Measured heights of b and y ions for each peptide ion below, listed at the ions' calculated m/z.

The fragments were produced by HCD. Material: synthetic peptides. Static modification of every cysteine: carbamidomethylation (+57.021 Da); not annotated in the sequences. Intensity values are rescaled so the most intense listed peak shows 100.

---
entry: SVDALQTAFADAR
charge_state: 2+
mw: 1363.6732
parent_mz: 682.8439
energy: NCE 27
productMz: [879.4319, 751.3734, 373.1718, 302.1347, 650.3256, 579.2885, 246.1561, 992.5160, 187.1077, 1178.5801, 486.2558, 432.2201, 1063.5531, 361.1830, 614.3144, 715.3621, 175.1190, 496.7616, 786.3992, 589.7936, 933.4677]
int: [100, 88, 63, 50, 43, 38, 35, 33, 31, 27, 22, 17, 12, 10, 5, 5, 3, 2, 2, 1, 1]
ion: ["y8", "y7", "b4", "b3", "y6", "y5", "y2", "y9", "b2", "y11", "b5", "y4", "y10", "y3", "b6", "b7", "y1", "y9^2", "b8", "y11^2", "b9"]

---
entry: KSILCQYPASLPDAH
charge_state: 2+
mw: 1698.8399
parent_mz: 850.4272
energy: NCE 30
productMz: [439.1936, 156.0768, 807.3995, 227.1139, 893.4550, 1261.6609, 970.4629, 442.3024, 552.2776, 329.2183, 639.3097, 730.3916, 1258.5521, 342.1408, 602.3331, 1148.5769, 710.3468, 1061.5448, 216.1343, 1098.5215, 1371.6361]
int: [100, 60, 44, 40, 25, 16, 12, 11, 10, 8, 8, 8, 8, 5, 5, 5, 4, 4, 3, 3, 3]
ion: ["y4", "y1", "y8", "y2", "b7", "b11", "y9", "b4", "y5", "b3", "y6", "b6", "y11", "y3", "b5", "b10", "y7", "b9", "b2", "y10", "y12"]

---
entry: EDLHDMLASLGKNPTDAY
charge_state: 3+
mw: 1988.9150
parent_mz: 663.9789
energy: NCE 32
productMz: [182.0812, 865.4050, 253.1183, 854.3713, 741.2872, 925.4084, 566.2457, 869.4092, 610.2467, 1012.4404, 712.8456, 495.2198, 904.9278, 808.3835, 978.4891, 1065.5211, 680.2886, 1182.5459, 368.1452, 463.2078, 811.8958, 245.0768, 371.1472, 427.6893, 489.7482, 506.7238, 655.8241, 690.8450, 1125.5245, 1310.6409, 748.3585]
int: [100, 40, 27, 27, 26, 22, 19, 17, 16, 15, 12, 9, 7, 5, 5, 5, 4, 4, 3, 3, 3, 2, 2, 2, 2, 2, 2, 2, 2, 2, 1]
ion: ["y1", "y8", "y2", "b7", "b6", "b8", "y5", "b16^2", "b5", "b9", "b13^2", "b4", "b17^2", "y7", "y9", "y10", "y6", "b11", "y3", "b8^2", "b15^2", "b2", "b6^2", "b7^2", "y9^2", "b9^2", "b12^2", "y13^2", "b10", "b12", "y14^2"]

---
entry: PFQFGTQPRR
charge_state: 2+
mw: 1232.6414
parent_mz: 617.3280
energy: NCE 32
productMz: [175.1190, 373.1870, 568.8016, 245.1284, 495.2674, 1059.5370, 861.4689, 989.5275, 714.4006, 428.2728, 520.2554, 431.2381, 806.3832, 1136.5959, 530.2722, 657.3791, 577.2769, 903.4359, 678.3246]
int: [100, 95, 95, 85, 72, 50, 44, 44, 33, 31, 14, 13, 11, 11, 8, 8, 7, 6, 4]
ion: ["y1", "b3", "y9^2", "b2", "y8^2", "b9", "y7", "y8", "y6", "y3", "b4", "y7^2", "b7", "y9", "b9^2", "y5", "b5", "b8", "b6"]

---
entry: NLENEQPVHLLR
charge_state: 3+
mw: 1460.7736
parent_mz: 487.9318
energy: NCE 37
productMz: [734.4672, 538.3460, 175.1190, 401.2871, 637.4144, 269.6766, 367.7372, 288.2030, 862.5258, 228.1343, 991.5684, 319.2108]
int: [100, 35, 24, 20, 16, 14, 13, 11, 10, 5, 5, 4]
ion: ["y6", "y4", "y1", "y3", "y5", "y4^2", "y6^2", "y2", "y7", "b2", "y8", "y5^2"]

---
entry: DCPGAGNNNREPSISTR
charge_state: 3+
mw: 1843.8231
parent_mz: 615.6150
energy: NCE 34
productMz: [785.3900, 736.8636, 672.8344, 708.3529, 276.0649, 660.3675, 175.1190, 587.3022, 644.3237, 789.4101, 363.1987]
int: [100, 37, 11, 11, 10, 9, 4, 2, 2, 2, 1]
ion: ["y15^2", "y14^2", "y12^2", "y13^2", "b2", "y6", "y1", "y10^2", "y11^2", "y7", "y3"]

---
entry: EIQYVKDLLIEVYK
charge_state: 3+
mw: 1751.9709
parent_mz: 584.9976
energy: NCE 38
productMz: [310.1761, 651.3712, 538.2871, 243.1339, 147.1128, 409.2445, 764.4553, 992.5663, 560.8342, 1120.6613, 371.1925, 876.4462, 877.5393, 534.2559, 989.5302, 326.1892, 691.9001, 1102.6143, 1219.7296, 610.3685, 633.3243, 205.1259]
int: [100, 60, 51, 44, 41, 40, 24, 21, 14, 12, 10, 9, 9, 5, 4, 3, 3, 3, 3, 2, 2, 1]
ion: ["y2", "y5", "y4", "b2", "y1", "y3", "y6", "y8", "y9^2", "y9", "b3", "b7", "y7", "b4", "b8", "y5^2", "y11^2", "b9", "y10", "y10^2", "b5", "y3^2"]

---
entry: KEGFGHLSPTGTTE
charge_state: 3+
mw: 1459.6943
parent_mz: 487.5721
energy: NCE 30
productMz: [148.0604, 249.1081, 856.4312, 428.7192, 556.2802, 606.8040, 527.7695, 656.3151, 769.3992, 328.6612, 657.3279, 519.2562, 477.2456, 385.2032, 258.1448, 462.2347, 1111.5531, 315.1663, 500.2407, 1054.5316]
int: [100, 52, 22, 21, 20, 20, 16, 15, 12, 10, 9, 8, 6, 5, 3, 3, 3, 2, 1, 1]
ion: ["y1", "y2", "b8", "b8^2", "b11^2", "b12^2", "b10^2", "b6", "b7", "b6^2", "b13^2", "b5", "b9^2", "b7^2", "b2", "b4", "b11", "b3", "y10^2", "b10"]

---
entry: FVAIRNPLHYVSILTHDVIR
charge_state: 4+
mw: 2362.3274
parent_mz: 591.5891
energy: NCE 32
productMz: [502.2984, 706.4041, 740.4050, 911.5461, 639.3573, 320.1823, 701.4093, 726.9016, 699.3881, 1053.6051, 524.8062, 853.4890, 484.9368, 755.9301, 658.3721, 606.3378, 387.2714, 247.1441, 576.8404, 527.3062, 655.8720, 1152.6736, 175.1190, 370.7061, 504.2892, 456.2767, 739.4269, 351.2083, 966.5731, 812.4721, 427.2481, 692.7178, 318.1812, 399.7347, 659.6950, 1315.7368, 288.2030, 730.4125, 682.7251, 862.9960, 1048.6051, 798.4621]
int: [100, 100, 73, 70, 67, 65, 63, 62, 54, 54, 51, 51, 49, 49, 48, 46, 38, 37, 35, 33, 32, 30, 28, 25, 25, 22, 22, 16, 14, 11, 10, 10, 9, 9, 9, 9, 8, 8, 6, 6, 6, 4]
ion: ["y4", "y18^3", "y6", "b8", "y5", "y5^2", "b6", "y12^2", "b12^2", "y9", "b9^2", "y7", "y12^3", "b13^2", "y11^2", "b10^2", "y3", "b2", "y10^2", "y9^2", "b11^2", "y10", "y1", "y6^2", "b13^3", "b8^2", "y19^3", "b6^2", "y8", "b14^2", "y7^2", "b18^3", "b3", "b7^2", "b17^3", "y11", "y2", "b19^3", "y17^3", "b15^2", "b9", "b7"]

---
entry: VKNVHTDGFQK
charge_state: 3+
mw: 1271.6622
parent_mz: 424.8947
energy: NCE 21
productMz: [523.2567, 587.3042, 695.3359, 289.6741, 416.7010, 563.7856, 479.2613, 228.1707, 594.2882, 147.1128, 340.1979, 499.7563, 397.7114, 466.2352, 348.1716, 832.3948, 240.1343, 275.1714, 342.2136, 998.5054]
int: [100, 87, 22, 17, 14, 13, 12, 10, 10, 9, 7, 7, 6, 6, 5, 5, 4, 2, 2, 2]
ion: ["y9^2", "y10^2", "y6", "b5^2", "y7^2", "b10^2", "y4", "b2", "y5", "y1", "b6^2", "b9^2", "b7^2", "y8^2", "y6^2", "y7", "y4^2", "y2", "b3", "b9"]

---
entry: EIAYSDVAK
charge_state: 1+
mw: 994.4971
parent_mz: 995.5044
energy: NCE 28
productMz: [519.2773, 753.3777, 679.2933, 682.3406, 314.1711, 432.2453, 778.3618, 317.2183, 477.2344, 218.1499, 243.1339, 849.3989, 866.4618, 147.1128, 564.2664]
int: [100, 81, 78, 76, 68, 56, 55, 50, 27, 22, 21, 20, 16, 9, 9]
ion: ["y5", "y7", "b6", "y6", "b3", "y4", "b7", "y3", "b4", "y2", "b2", "b8", "y8", "y1", "b5"]

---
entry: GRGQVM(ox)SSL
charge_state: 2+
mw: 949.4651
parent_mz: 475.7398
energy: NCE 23
productMz: [645.3137, 732.3458, 410.1925, 219.1339, 498.2783, 819.3777, 323.1605, 306.1660, 132.1019, 366.6765, 453.2014, 399.2099, 552.2698, 214.1299, 737.3498, 249.6428, 271.1513]
int: [100, 56, 54, 48, 48, 47, 36, 32, 29, 20, 17, 14, 5, 4, 3, 1, 1]
ion: ["b6", "b7", "b8^2", "y2", "b5", "b8", "b6^2", "y3", "y1", "b7^2", "y4", "b4", "y5", "b2", "y7", "b5^2", "b3"]

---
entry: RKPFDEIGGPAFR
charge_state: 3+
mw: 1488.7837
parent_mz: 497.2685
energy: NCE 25
productMz: [604.3202, 443.7427, 387.2007, 547.2987, 773.3940, 490.2773, 717.4042, 322.6794, 245.6423, 644.3515, 846.4468, 359.2057, 472.2534, 274.1530, 500.7642, 529.3245, 175.1190, 302.6637, 322.1874, 393.2245, 886.4781, 943.4996, 961.4738, 1000.5211, 285.2033]
int: [100, 34, 23, 18, 18, 15, 14, 13, 10, 7, 7, 5, 5, 4, 4, 4, 2, 2, 2, 2, 2, 2, 2, 2, 1]
ion: ["y6", "b7^2", "b6^2", "y5", "b6", "y4", "y7", "b5^2", "y4^2", "b5", "y8", "y7^2", "b8^2", "y5^2", "b9^2", "b4", "y1", "y6^2", "y2", "y3", "b7", "b8", "y9", "b9", "b2"]